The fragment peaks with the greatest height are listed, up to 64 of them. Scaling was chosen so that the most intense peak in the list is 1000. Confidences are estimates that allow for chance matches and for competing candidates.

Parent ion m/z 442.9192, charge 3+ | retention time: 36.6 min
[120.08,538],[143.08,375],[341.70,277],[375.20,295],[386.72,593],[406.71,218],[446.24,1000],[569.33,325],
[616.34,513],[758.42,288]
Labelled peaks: y3+ = 375.20, y4+ = 446.24, y6+ = 616.34, y8+ = 758.42, b2+ = 143.08, b6+ = 569.33
First choice: AALEALAAGLAAER
Confidence: good
Modified residues: none | Elemental formula: C57H99N17O19 | Theoretical neutral mass: 1325.7303 Da | Intensity explained: 63% | Bond coverage: 5 of 13 | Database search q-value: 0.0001 | Source protein: DNA-binding transcriptional regulator, GntR family (SAMN02745219_00758, A0A1M6CUF7) | Order taken from the database: L3-L6, G9-L10, A12-R14

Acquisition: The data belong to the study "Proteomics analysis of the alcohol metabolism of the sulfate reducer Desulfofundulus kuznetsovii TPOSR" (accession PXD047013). Sample: Desulfofundulus sp. TPOSR. Experimental condition: strain: TPOSR (DSM 110707); genome: GCF_011393055.1; material: cells; treatment: lactate (20 mM) as electron donor; time: mid-exponential phase. Digest: trypsin. The instrument in this experiment was Orbitrap Exploris 480; ions were fragmented by HCD.